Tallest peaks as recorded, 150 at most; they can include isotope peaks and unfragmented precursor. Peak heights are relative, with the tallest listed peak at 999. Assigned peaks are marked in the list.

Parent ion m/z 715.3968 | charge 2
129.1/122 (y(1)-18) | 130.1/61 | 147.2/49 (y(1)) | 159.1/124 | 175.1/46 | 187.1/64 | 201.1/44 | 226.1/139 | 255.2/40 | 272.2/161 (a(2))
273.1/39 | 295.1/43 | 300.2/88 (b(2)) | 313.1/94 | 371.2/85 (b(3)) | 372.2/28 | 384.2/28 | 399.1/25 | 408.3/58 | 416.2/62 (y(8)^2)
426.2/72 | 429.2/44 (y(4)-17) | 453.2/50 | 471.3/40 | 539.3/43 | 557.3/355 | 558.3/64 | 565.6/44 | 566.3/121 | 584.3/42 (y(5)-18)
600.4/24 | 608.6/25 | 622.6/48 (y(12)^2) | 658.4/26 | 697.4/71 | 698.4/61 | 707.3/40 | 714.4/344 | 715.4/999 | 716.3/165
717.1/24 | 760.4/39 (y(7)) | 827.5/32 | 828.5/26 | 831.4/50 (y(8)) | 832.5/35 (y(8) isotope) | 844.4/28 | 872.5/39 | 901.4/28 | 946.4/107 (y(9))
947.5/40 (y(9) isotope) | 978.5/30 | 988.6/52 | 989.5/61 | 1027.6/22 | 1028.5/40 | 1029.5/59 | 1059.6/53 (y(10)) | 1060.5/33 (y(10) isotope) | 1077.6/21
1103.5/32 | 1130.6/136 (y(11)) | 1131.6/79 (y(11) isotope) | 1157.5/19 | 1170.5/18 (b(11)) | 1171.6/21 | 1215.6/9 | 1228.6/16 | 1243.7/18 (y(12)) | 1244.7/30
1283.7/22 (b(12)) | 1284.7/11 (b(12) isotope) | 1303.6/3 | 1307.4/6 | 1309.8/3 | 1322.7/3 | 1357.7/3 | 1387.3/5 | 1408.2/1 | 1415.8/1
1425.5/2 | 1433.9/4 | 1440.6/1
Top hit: WLAIDASARGEIK
Probability correct: 99%
Not ruled out: none
Chemical formula: C64H104N18O19
Error: +4.6 ppm
Matched intensity: 25%
Bonds covered: 8 of 12
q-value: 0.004
Precursor neutral mass: 1428.779 Da
Order not fixed by the main ion series: S7-E11

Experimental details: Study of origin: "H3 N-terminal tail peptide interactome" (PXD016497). The sample originates from Xenopus laevis. Recorded for this sample: material: egg extract; extract: biotinylated H3.3 N-terminal tail peptide pull-down, streptavidin beads. Digestion of the proteins employed trypsin. Which instrument and fragmentation? Orbitrap Fusion and HCD. Low-resolution MS/MS; allow 0.5 m/z on fragment masses.